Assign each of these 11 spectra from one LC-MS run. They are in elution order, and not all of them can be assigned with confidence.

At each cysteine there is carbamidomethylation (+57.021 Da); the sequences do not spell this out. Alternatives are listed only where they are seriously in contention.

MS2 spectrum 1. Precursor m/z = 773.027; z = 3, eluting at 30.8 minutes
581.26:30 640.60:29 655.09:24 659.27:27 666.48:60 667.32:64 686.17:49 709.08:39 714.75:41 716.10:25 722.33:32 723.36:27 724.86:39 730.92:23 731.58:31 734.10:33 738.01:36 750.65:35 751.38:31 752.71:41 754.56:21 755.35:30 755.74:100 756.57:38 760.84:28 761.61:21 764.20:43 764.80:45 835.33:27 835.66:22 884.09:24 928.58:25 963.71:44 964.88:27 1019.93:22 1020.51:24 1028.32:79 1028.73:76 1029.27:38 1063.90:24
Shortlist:
#1 YVEASQYNRQDQPNSQFSR 90%
Backbone bonds with an ion: 2 of 18; Order taken from the database: Y1-Q12, P13-F17, S18-R19
Fragment ions: 1028.73 -> b17²⁺, 963.71 -> y16²⁺ or y8, 835.33 -> y7

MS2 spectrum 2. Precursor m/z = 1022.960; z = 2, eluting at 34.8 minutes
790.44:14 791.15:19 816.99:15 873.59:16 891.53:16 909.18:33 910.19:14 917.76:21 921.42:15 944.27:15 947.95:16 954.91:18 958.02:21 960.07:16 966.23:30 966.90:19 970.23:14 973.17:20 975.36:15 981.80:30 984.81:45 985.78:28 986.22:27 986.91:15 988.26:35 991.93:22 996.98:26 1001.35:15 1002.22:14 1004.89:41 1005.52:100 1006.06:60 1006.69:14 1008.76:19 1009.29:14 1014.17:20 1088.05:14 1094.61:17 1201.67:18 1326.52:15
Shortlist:
#1 SSTATASNTSQMSSEVDSVR 60%
Fragment ions: 1014.17 -> precursor-H2O²⁺, 1009.29 -> y9

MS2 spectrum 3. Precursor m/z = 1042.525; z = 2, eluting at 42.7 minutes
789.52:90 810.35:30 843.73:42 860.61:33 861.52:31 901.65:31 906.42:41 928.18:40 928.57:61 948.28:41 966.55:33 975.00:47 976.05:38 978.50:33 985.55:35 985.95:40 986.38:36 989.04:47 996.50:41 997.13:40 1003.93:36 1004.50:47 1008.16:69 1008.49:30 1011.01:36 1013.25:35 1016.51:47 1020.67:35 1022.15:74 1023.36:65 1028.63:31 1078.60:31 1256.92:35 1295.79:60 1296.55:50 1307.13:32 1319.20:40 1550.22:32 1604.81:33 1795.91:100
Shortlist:
#1 ILPRPPDNQLCYVGGDNR 60%
Fragment ions: 1795.91 -> b16, 789.52 -> b7, 1295.79 -> y11, 985.95 -> y17²⁺, 1604.81 -> y14

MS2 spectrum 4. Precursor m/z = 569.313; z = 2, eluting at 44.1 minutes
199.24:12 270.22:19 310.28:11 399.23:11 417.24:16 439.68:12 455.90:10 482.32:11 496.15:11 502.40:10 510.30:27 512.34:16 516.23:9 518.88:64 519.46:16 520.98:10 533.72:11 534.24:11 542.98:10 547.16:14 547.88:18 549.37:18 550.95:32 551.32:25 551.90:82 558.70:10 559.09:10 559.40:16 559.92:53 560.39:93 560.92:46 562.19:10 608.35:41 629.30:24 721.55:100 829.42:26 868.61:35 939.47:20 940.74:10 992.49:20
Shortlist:
#1 TPAFLSSSLSK 99%
Backbone bonds with an ion: 5 of 10; Order taken from the database: S6-K11
Fragment ions: 721.55 -> y7, 560.39 -> precursor-H2O²⁺, 518.88 -> y10²⁺, 608.35 -> y6, 868.61 -> y8, 939.47 -> y9, 270.22 -> b3, 417.24 -> b4, 512.34 -> b5-H2O, 199.24 -> b2, 399.23 -> b4-H2O

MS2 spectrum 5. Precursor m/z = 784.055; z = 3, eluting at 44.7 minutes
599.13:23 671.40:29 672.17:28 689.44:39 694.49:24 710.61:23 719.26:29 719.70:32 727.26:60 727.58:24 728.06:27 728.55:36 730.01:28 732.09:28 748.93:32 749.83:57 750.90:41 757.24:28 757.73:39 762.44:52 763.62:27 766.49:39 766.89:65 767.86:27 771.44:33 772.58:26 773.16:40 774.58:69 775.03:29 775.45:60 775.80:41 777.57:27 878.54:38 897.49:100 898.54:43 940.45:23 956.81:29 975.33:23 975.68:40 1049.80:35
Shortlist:
#1 LVNSREGPPVFEQPEMTYEK 90%
Backbone bonds with an ion: 5 of 19; Order taken from the database: L1-P8, P9-F11, E12-Q13, P14-E15, M16-T17, Y18-K20
Fragment ions: 897.49 -> y7, 749.83 -> y12²⁺, 898.54 -> y7+i, 671.40 -> y5, 956.81 -> b17²⁺, 727.58 -> b13²⁺, 599.13 -> b11²⁺

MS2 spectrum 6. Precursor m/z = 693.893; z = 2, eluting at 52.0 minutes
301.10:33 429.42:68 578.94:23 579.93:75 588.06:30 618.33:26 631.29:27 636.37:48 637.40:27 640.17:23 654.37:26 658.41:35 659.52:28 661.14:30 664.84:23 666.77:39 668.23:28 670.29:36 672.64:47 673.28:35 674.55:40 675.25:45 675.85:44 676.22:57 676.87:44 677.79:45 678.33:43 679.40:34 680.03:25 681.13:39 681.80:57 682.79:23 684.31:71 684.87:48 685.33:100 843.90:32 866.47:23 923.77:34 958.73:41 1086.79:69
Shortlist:
#1 NLLFAAGAISKPAN 45%
Fragment ions: 685.33 -> precursor-H2O²⁺, 1086.79 -> b11, 429.42 -> y4, 958.73 -> b10, 301.10 -> y3

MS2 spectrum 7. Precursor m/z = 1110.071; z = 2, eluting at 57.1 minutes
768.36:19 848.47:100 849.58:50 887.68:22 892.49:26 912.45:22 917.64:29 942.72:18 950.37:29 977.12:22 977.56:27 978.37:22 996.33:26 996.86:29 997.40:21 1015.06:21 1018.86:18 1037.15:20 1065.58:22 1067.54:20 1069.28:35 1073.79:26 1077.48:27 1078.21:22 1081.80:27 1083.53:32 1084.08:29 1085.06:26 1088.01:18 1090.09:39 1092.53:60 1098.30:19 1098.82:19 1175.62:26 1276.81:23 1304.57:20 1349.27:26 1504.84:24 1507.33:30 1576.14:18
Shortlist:
#1 ALSDAWALDTAQKPYVWQR 90%
Backbone bonds with an ion: 4 of 18; Order taken from the database: A1-A7, L8-D9, A11-K13, P14-R19
Fragment ions: 848.47 -> y6, 849.58 -> y6+i, 1175.62 -> y9, 1504.84 -> y12, 1276.81 -> y10

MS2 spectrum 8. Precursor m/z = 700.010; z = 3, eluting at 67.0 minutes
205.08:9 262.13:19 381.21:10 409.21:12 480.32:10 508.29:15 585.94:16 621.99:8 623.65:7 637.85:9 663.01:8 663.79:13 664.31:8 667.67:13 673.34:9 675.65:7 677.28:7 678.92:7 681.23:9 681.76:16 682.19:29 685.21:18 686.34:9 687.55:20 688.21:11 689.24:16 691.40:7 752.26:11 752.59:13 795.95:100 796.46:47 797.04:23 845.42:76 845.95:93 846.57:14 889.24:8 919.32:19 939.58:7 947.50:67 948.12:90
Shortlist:
#1 GFGFVSFDSEDSVDLVLHK 90%
Backbone bonds with an ion: 7 of 18; Order taken from the database: F7-V13, D14-K19
Fragment ions: 795.95 -> y14²⁺, 845.42 -> y15²⁺, 947.50 -> y17²⁺, 262.13 -> b3, 919.32 -> y16²⁺, 585.94 -> b11-H2O²⁺, 508.29 -> b5, 752.59 -> y13²⁺, 409.21 -> b4, 688.21 -> b13²⁺, 480.32 -> a5, 381.21 -> a4, 205.08 -> b2, 681.23 -> y18³⁺

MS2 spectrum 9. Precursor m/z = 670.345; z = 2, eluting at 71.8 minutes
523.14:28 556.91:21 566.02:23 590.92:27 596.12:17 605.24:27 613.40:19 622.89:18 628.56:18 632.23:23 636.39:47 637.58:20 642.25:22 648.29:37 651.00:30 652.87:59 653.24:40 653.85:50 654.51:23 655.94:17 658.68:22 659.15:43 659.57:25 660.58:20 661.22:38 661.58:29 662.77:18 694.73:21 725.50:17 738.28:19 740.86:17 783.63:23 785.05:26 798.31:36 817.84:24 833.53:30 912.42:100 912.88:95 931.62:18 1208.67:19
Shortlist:
#1 IIQSPDYIDYL 90%
Backbone bonds with an ion: 3 of 10; Order taken from the database: I1-D6, I8-Y10
Fragment ions: 912.42 -> b8-H2O, 636.39 -> b6-H2O, 661.22 -> precursor-H2O²⁺, 523.14 -> y4, 654.51 -> b6, 637.58 -> b6-H2O+i, 1208.67 -> b10

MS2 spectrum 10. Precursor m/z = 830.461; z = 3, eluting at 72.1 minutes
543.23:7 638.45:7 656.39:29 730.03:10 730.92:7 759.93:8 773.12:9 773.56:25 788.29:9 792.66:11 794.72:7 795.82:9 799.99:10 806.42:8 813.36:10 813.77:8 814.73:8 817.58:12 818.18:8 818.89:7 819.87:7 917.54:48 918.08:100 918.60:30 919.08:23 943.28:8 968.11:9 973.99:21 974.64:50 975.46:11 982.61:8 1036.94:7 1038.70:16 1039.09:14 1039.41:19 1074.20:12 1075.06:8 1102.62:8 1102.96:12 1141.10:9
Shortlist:
#1 GDLGAELPIEEVPLLQEEIIRR 90%
Backbone bonds with an ion: 5 of 21; Order taken from the database: G1-L3, P8-R22
Fragment ions: 917.54 -> y15²⁺, 656.39 -> b7, 973.99 -> y16²⁺, 1039.09 -> y17²⁺, 1074.20 -> y18²⁺, 1102.96 -> y19²⁺, 543.23 -> b6, 638.45 -> b7-H2O

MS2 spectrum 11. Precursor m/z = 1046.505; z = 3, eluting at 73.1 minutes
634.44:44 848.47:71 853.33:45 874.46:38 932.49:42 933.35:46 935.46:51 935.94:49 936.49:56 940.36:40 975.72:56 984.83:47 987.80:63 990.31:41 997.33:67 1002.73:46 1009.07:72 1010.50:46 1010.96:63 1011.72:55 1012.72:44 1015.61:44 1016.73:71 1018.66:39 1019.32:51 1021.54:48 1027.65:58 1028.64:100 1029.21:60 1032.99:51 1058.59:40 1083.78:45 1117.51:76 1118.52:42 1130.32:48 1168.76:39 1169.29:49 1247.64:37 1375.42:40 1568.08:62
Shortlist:
#1 SVDSSVINNQELKFDADSATYFLDSFPK 90%
Backbone bonds with an ion: 7 of 27; Order taken from the database: S1-S4, S5-N8, N9-A16, D17-S18, F22-K28
Fragment ions: 1117.51 -> y9, 1016.73 -> y8, 1010.96 -> b19²⁺, 975.72 -> b18²⁺, 853.33 -> y7, 1118.52 -> y9+i, 1375.42 -> y24²⁺, 1168.76 -> y20²⁺, 874.46 -> b16²⁺

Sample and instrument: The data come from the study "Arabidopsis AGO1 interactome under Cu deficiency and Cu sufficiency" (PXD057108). Source species: Arabidopsis thaliana. Sample details: strain: Col-0; material: seedlings; time: 12 days growth; extract: Strep-Tactin affinity purification of TST-AGO1 complexes. The peptides result from digestion with trypsin. Instrument: Orbitrap Fusion (fragmentation by CID). Fragments were measured at unit resolution, so match them within 0.5 m/z.